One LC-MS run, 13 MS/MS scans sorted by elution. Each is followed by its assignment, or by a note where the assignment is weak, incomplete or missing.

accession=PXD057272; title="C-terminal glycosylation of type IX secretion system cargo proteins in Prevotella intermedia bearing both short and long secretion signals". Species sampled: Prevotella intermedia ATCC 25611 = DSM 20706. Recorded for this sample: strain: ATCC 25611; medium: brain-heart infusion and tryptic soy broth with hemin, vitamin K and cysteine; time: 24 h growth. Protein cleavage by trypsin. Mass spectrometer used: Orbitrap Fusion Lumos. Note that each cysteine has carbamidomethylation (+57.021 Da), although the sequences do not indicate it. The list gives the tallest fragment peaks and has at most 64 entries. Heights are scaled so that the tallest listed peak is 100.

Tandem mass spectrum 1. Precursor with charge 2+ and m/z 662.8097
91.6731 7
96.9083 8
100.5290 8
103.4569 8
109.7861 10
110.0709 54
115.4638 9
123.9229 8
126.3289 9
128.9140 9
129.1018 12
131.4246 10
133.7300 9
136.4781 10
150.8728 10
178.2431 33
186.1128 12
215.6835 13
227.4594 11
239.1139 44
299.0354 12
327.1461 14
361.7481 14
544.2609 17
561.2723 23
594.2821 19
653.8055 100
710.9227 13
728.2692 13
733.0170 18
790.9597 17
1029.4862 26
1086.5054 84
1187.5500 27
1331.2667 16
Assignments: 561.2723 (y5); 1029.4862 (y9); 1086.5054 (y10 +G); 1187.5500 (y11 +T); 594.2821 (y11^2); 239.1139 (b2 +HT); 653.8055 (prec-18^2); 110.0709 (imm(H))
Best hit: HTGPAYHTNNGR
Certainty: 0.90
Matched intensity: 53%; Backbone bonds with an ion: 4 of 11

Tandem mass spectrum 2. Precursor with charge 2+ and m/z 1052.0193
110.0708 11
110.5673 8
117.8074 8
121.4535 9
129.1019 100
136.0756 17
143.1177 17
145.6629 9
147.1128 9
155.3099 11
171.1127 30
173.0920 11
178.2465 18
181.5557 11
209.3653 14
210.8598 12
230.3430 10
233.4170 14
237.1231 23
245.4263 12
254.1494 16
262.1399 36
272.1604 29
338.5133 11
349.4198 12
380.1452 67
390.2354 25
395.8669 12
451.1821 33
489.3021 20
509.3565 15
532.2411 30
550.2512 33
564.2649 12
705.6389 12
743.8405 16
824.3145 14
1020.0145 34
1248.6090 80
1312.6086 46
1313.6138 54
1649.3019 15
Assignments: 147.1128 (y1 +K); 262.1399 (y2 +D); 390.2354 (y3 +K); 489.3021 (y4 +V); 1312.6086 (y11); 171.1127 (b2 +VA); 272.1604 (b3 +T); 550.2512 (b5 +YD); 129.1019 (y1-18); 1248.6090 (y11-64); 254.1494 (b3-18); 532.2411 (b5-18); 143.1177 (a2); 1020.0145 (prec-64^2); 380.1452 (internal TYD); 451.1821 (internal ATYD); 136.0756 (imm(Y)); 1313.6138 (y11 iso1)
Best hit: VATYDLKPEM[Oxidation]SAYEVKDK
Certainty: 0.90
Matched intensity: 69%; Backbone bonds with an ion: 8 of 17

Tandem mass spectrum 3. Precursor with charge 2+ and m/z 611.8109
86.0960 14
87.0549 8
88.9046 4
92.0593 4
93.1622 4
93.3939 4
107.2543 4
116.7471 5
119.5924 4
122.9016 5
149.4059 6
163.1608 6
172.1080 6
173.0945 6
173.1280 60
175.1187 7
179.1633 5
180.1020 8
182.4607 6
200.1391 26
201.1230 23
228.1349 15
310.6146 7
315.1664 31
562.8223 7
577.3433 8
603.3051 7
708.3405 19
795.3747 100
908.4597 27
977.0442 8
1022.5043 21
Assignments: 175.1187 (y1 +R); 708.3405 (y6); 795.3747 (y7 +S); 908.4597 (y8 +I); 1022.5043 (y9 +N); 201.1230 (b2 +SL); 315.1664 (b3 +N); 173.1280 (a2); 603.3051 (prec-17^2); 200.1391 (internal LN-28); 228.1349 (internal LN); 86.0960 (imm(L/I)); 87.0549 (imm(N))
Best hit: SLNISNNGFTR
Certainty: 0.99
Matched intensity: 77%; Backbone bonds with an ion: 5 of 10

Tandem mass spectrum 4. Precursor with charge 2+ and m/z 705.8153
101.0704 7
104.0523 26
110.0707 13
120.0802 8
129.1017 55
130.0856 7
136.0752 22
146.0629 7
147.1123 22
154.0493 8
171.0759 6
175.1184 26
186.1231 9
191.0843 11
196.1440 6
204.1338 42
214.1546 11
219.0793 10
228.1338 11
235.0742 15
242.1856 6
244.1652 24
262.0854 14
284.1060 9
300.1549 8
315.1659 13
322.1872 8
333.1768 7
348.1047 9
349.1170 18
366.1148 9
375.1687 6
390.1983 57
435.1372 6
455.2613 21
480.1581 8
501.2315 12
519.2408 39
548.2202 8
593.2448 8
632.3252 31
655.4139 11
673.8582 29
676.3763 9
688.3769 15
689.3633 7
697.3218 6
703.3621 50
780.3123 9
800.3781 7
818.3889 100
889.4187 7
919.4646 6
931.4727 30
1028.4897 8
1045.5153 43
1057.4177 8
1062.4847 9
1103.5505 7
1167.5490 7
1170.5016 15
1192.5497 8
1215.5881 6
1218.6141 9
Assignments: 147.1123 (y1 +K); 204.1338 (y2 +G); 333.1768 (y3 +E); 390.1983 (y4 +G); 519.2408 (y5 +E); 632.3252 (y6 +L); 703.3621 (y7 +A); 818.3889 (y8 +D); 931.4727 (y9 +L); 1045.5153 (y10 +N); 1192.5497 (y11 +M[Oxidation]); 219.0793 (b2 +MS); 366.1148 (b3 +M[Oxidation]); 480.1581 (b4 +N); 593.2448 (b5 +L); 129.1017 (y1-18); 130.0856 (y1-17); 186.1231 (y2-18); 315.1659 (y3-18); 501.2315 (y5-18); 800.3781 (y8-18); 1028.4897 (y10-17); 1215.5881 (y12-64); 348.1047 (b3-18); 191.0843 (a2); 228.1338 (internal NL); 235.0742 (internal SM[Oxidation]); 262.0854 (internal M[Oxidation]N); 300.1549 (internal LDA); 349.1170 (internal SM[Oxidation]N); 375.1687 (internal M[Oxidation]NL); 104.0523 (imm(M))
Best hit: MSM[Oxidation]NLDALEGEGK
Certainty: 0.75
Could also be: M[Oxidation]SMNLDALEGEGK, 0.25
Positional isomers that this scan does not fully resolve.

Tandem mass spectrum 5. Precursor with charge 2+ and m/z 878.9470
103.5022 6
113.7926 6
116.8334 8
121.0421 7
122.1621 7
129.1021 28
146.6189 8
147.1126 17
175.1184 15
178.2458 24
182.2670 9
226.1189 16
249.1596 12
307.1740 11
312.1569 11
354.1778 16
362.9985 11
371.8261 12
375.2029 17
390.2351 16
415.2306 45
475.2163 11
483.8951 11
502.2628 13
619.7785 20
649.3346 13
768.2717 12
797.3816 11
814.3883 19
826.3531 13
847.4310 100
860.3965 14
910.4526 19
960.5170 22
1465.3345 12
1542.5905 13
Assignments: 147.1126 (y1 +K); 415.2306 (y4 +PNG); 502.2628 (y5 +S); 649.3346 (y6 +F); 847.4310 (y8 +PT); 960.5170 (y9 +I); 797.3816 (b8); 129.1021 (y1-18); 312.1569 (b3-18); 226.1189 (internal PQ); 354.1778 (internal PQQ)
Best hit: LSEGGPQQIPTFSPNGK
Certainty: 0.90
Matched intensity: 48%; Backbone bonds with an ion: 6 of 16

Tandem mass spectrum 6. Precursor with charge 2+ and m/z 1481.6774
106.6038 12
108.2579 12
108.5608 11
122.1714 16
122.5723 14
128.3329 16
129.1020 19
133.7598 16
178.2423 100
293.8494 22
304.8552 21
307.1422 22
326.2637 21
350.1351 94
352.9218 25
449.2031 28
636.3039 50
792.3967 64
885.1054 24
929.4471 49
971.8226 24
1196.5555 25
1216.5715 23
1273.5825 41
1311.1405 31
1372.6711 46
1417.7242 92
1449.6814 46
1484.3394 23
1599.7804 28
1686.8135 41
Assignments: 307.1422 (y2 +CK); 636.3039 (y5 +SEL); 792.3967 (y7 +GV); 929.4471 (y8 +H); 1216.5715 (y11 +ETG); 1273.5825 (y12 +G); 1372.6711 (y13 +V); 1599.7804 (y16 +AGV); 1686.8135 (y17 +S); 350.1351 (b3 +YDA); 129.1020 (y1-18); 1449.6814 (prec-64^2)
Best hit: YDALVM[Oxidation]VDESHSAGVVGETGHGVSELCK
Certainty: 0.90
Matched intensity: 50%; Backbone bonds with an ion: 10 of 27

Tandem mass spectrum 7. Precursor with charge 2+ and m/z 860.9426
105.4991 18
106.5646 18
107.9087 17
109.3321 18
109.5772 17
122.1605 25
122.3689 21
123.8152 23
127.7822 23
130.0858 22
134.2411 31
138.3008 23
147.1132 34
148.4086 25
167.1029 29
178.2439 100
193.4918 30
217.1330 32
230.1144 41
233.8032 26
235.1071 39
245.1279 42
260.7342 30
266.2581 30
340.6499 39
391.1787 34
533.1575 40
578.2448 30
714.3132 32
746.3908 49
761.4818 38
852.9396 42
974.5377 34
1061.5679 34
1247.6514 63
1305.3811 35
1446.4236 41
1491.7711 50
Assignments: 147.1132 (y1 +K); 974.5377 (y8); 1061.5679 (y9 +S); 1247.6514 (y10 +W); 1491.7711 (y12 +PF); 746.3908 (y12^2); 230.1144 (b3 +GAT); 130.0858 (y1-17)
Best hit: GATPFWSTGDRIWVK
Certainty: 0.90
Matched intensity: 26%; Backbone bonds with an ion: 5 of 14

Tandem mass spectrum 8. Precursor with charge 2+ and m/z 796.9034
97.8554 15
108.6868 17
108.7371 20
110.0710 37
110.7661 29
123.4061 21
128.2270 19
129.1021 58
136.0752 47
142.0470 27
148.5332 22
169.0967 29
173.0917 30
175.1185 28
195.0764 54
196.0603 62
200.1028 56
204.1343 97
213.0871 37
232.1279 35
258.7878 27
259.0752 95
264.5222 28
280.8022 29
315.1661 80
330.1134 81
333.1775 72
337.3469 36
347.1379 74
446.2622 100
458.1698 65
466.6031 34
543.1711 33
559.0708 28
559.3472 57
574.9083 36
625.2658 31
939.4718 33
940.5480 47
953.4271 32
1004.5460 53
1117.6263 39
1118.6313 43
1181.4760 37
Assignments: 204.1343 (y2 +GK); 333.1775 (y3 +E); 446.2622 (y4 +L); 559.3472 (y5 +L); 1004.5460 (y9); 1117.6263 (y10 +L); 129.1021 (y1-18); 315.1661 (y3-18); 940.5480 (y9-64); 213.0871 (b2-64); 259.0752 (b2-18); 330.1134 (b3-18); 458.1698 (b4-18); 347.1379 (internal M[Oxidation]AQ); 1118.6313 (y10 iso1)
Best hit: EM[Oxidation]AQLAM[Oxidation]NLLLEGK
Certainty: 0.90
Matched intensity: 52%; Backbone bonds with an ion: 6 of 13

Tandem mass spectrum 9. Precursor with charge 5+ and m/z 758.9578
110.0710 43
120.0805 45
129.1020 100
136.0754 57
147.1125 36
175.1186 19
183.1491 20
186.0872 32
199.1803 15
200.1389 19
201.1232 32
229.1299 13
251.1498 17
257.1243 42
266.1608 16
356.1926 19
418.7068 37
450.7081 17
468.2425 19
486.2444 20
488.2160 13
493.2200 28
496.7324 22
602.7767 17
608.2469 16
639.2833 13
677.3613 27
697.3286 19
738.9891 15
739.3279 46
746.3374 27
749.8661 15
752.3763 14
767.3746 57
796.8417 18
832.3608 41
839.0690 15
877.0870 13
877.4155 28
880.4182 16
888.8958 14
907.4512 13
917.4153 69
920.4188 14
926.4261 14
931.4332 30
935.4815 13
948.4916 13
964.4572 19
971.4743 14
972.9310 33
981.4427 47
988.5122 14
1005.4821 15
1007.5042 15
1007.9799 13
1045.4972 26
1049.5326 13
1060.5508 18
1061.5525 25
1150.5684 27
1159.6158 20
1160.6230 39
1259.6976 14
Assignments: 175.1186 (y1 +R); 493.2200 (y4 +SCA); 608.2469 (y5 +D); 496.7324 (y8^2 +RLD); 602.7767 (y10^2 +PD); 739.3279 (y12^2 +SW); 796.8417 (y13^2 +D); 832.3608 (y14^2 +A); 888.8958 (y15^2 +I); 917.4153 (y16^2 +G); 981.4427 (y17^2 +Q); 1045.4972 (y18^2 +K); 697.3286 (y18^3); 1150.5684 (y20^2 +PL); 767.3746 (y20^3); 877.0870 (y23^3 +DVD); 931.4332 (y24^3 +Y); 964.4572 (y25^3 +V); 266.1608 (b2 +HK); 450.7081 (b7^2); 639.2833 (b10^2 +VYD); 746.3374 (b12^2 +VD); 1007.9799 (b17^2); 229.1299 (y2-17); 488.2160 (y8-17^2); 972.9310 (y17-17^2); 186.0872 (internal QG); 110.0710 (imm(H)); 120.0805 (imm(F)); 136.0754 (imm(Y)); 877.4155 (y23^3 iso1)
Best hit: HKPNFEM[Oxidation]VYDVDPLKQGIADSWPDRLDDSCAR
Certainty: 0.99
Matched intensity: 55%; Backbone bonds with an ion: 18 of 31

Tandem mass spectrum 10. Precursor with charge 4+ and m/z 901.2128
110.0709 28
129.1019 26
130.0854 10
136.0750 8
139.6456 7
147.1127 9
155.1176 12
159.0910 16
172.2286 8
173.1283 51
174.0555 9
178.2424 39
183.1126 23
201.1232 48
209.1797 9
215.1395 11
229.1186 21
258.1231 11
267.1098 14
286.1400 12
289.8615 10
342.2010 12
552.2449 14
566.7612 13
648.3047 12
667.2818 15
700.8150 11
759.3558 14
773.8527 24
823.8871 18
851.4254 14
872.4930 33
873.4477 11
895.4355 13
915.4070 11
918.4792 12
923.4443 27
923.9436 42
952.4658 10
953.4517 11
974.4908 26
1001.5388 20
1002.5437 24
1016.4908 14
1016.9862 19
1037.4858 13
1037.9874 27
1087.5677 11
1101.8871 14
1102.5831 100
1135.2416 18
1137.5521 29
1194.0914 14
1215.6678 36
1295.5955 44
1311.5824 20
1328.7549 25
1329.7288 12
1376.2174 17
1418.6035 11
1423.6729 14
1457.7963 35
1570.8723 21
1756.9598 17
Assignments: 147.1127 (y1 +K); 872.4930 (y7); 1001.5388 (y8 +E); 1102.5831 (y9 +T); 1215.6678 (y10 +I); 1328.7549 (y11 +L); 1457.7963 (y12 +E); 1570.8723 (y13 +I); 1756.9598 (y14 +W); 1376.2174 (y23^2); 201.1232 (b2 +VT); 851.4254 (b8); 759.3558 (b14^2); 923.4443 (b17^2 +SIQ); 1016.4908 (b18^2 +W); 1137.5521 (b20^2 +IE); 1194.0914 (b21^2 +L); 129.1019 (y1-18); 130.0854 (y1-17); 183.1126 (b2-18); 173.1283 (a2); 215.1395 (internal IT); 229.1186 (internal EV); 267.1098 (internal EH); 286.1400 (internal VGE); 342.2010 (internal EVL); 110.0709 (imm(H)); 159.0910 (imm(W)); 923.9436 (b17^2 iso1); 1002.5437 (y8 iso1); 1016.9862 (b18^2 iso1)
Best hit: VTVGEVEHPMTEAHSIQWIELITENNEVLRK
Certainty: 0.90
Matched intensity: 61%; Backbone bonds with an ion: 12 of 30

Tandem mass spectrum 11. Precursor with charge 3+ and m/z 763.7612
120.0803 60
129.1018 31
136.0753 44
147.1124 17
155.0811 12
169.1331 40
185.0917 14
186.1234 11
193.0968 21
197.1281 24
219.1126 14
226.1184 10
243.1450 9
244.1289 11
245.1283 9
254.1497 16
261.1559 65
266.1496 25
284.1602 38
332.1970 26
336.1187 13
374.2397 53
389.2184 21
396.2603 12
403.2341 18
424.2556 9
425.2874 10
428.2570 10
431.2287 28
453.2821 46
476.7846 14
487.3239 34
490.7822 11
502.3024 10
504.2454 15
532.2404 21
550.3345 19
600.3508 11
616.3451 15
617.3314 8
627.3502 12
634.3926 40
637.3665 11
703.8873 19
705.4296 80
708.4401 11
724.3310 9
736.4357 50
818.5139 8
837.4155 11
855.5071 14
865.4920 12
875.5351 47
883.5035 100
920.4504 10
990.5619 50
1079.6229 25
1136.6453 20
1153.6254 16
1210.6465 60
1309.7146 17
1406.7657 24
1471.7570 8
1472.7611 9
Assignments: 147.1124 (y1 +K); 261.1559 (y2 +N); 374.2397 (y3 +I); 487.3239 (y4 +I); 634.3926 (y5 +F); 705.4296 (y6 +A); 818.5139 (y7 +I); 875.5351 (y8 +G); 990.5619 (y9 +D); 1153.6254 (y10 +Y); 1210.6465 (y11 +G); 1309.7146 (y12 +V); 1406.7657 (y13 +P); 703.8873 (y13^2); 186.1234 (b2 +GK); 243.1450 (b3 +G); 453.2821 (b5 +PI); 550.3345 (b6 +P); 637.3665 (b7 +S); 736.4357 (b8 +V); 883.5035 (b9 +F); 490.7822 (b10^2 +P); 1079.6229 (b11 +V); 1136.6453 (b12 +G); 1471.7570 (b15 +YDG); 129.1018 (y1-18); 244.1289 (y2-17); 226.1184 (b3-17); 865.4920 (b9-18); 425.2874 (a5); 708.4401 (a8); 855.5071 (a9); 155.0811 (internal GP); 169.1331 (internal PV-28); 185.0917 (internal PS); 197.1281 (internal PV); 219.1126 (internal AF); 245.1283 (internal FP); 254.1497 (internal PVG); 266.1496 (internal PSV-18); 284.1602 (internal PSV); 332.1970 (internal IAF); 336.1187 (internal GYD); 389.2184 (internal GIAF); 396.2603 (internal KGPI); 431.2287 (internal PSVF); 532.2404 (internal PVGYD); 627.3502 (internal PSVFPV); 120.0803 (imm(F)); 136.0753 (imm(Y)); 1472.7611 (b15 iso1)
Best hit: GKGPIPSVFPVGYDGIAFIINK
Certainty: 0.99
Matched intensity: 90%; Backbone bonds with an ion: 19 of 21

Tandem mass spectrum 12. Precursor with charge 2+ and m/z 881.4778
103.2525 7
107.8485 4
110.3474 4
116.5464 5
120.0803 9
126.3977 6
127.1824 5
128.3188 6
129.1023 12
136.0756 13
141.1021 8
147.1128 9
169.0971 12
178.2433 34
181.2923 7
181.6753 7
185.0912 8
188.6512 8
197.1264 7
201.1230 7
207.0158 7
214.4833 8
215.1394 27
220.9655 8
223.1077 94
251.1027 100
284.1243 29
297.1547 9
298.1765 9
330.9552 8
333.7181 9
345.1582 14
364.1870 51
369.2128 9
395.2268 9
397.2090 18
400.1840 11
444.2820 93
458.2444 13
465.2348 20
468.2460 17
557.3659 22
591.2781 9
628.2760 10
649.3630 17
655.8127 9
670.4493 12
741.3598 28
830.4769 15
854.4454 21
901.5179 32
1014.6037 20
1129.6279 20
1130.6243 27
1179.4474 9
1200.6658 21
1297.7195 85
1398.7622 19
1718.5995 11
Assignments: 147.1128 (y1 +K); 444.2820 (y4 +PSL); 557.3659 (y5 +L); 670.4493 (y6 +L); 830.4769 (y7 +C); 901.5179 (y8 +A); 1014.6037 (y9 +I); 1129.6279 (y10 +D); 1200.6658 (y11 +A); 1297.7195 (y12 +P); 649.3630 (y12^2); 1398.7622 (y13 +T); 251.1027 (b2 +SY); 364.1870 (b3 +L); 465.2348 (b4 +T); 129.1023 (y1-18); 223.1077 (a2); 141.1021 (internal PA-28); 169.0971 (internal PA); 185.0912 (internal PS); 197.1264 (internal LT-18); 201.1230 (internal SL); 215.1394 (internal LT); 284.1243 (internal PAD); 298.1765 (internal LPS); 345.1582 (internal IAC); 397.2090 (internal PADI); 458.2444 (internal IACL); 468.2460 (internal PADIA); 628.2760 (internal PADIAC); 136.0756 (imm(Y)); 1130.6243 (y10 iso1)
Best hit: SYLTPADIACLLPSLK
Certainty: 0.99
Matched intensity: 76%; Backbone bonds with an ion: 12 of 15

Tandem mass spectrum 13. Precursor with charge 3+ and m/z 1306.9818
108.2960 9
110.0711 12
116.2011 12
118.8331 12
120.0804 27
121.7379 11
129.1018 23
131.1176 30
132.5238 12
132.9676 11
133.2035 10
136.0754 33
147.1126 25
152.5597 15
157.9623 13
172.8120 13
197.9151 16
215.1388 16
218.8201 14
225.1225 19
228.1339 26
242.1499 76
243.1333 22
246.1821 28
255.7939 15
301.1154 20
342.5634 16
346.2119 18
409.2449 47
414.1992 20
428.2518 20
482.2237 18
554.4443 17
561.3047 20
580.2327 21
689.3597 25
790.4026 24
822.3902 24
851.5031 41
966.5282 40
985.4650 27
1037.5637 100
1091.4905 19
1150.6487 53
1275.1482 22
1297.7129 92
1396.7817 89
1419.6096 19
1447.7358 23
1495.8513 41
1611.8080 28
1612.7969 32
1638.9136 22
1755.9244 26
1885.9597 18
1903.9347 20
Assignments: 147.1126 (y1 +K); 246.1821 (y2 +V); 409.2449 (y3 +Y); 851.5031 (y7); 966.5282 (y8 +D); 1037.5637 (y9 +A); 1150.6487 (y10 +L); 1297.7129 (y11 +F); 1396.7817 (y12 +V); 1495.8513 (y13 +V); 242.1499 (b2 +LQ); 985.4650 (b10); 129.1018 (y1-18); 225.1225 (b2-17); 215.1388 (internal LE-28); 243.1333 (internal LE); 301.1154 (internal QGD); 346.2119 (internal VVF); 414.1992 (internal LADN); 120.0804 (imm(F)); 136.0754 (imm(Y))
Best hit: LQQGDGGSLEMTSLDLSKASEFEVVFLADNKTVYVK
Certainty: 0.90
Matched intensity: 57%; Backbone bonds with an ion: 12 of 35